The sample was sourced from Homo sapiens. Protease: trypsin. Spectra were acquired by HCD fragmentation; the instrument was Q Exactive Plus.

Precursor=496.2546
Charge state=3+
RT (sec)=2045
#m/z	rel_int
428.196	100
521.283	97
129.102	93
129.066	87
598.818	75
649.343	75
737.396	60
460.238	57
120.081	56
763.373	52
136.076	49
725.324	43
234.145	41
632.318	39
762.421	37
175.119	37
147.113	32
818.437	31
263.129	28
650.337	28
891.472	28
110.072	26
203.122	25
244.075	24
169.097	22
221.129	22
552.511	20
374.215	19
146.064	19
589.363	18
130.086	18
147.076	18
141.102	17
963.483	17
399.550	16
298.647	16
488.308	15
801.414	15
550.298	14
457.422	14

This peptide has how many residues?
The peptide is 13 residues long.

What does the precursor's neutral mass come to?
The expression (m/z − 1.00728) × 3 evaluates to 1485.742 Da.

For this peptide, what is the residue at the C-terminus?
Arginine, symbol R.

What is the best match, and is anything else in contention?
PAMQPAEIQFAQR 0.99

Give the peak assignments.
y(1) (175.119); y(3) (374.215); y(4) (521.283); y(5) (649.343); y(6) (762.421); y(7) (891.472); b(2) (169.097); b(4) (428.196); b(7) (725.324); y(5)-NH3 (632.318); a(2) (141.102); immonium F (120.081)

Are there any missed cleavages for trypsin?
No missed cleavages.

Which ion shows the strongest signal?
Identity of m/z 428.196: b(4) - the first 4 residues (PAMQ), charge 1+.

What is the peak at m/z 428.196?
You are looking at b(4) at m/z 428.196, which corresponds to the first 4 residues (PAMQ), charge 1+.

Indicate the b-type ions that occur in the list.
b2, b4 and b7.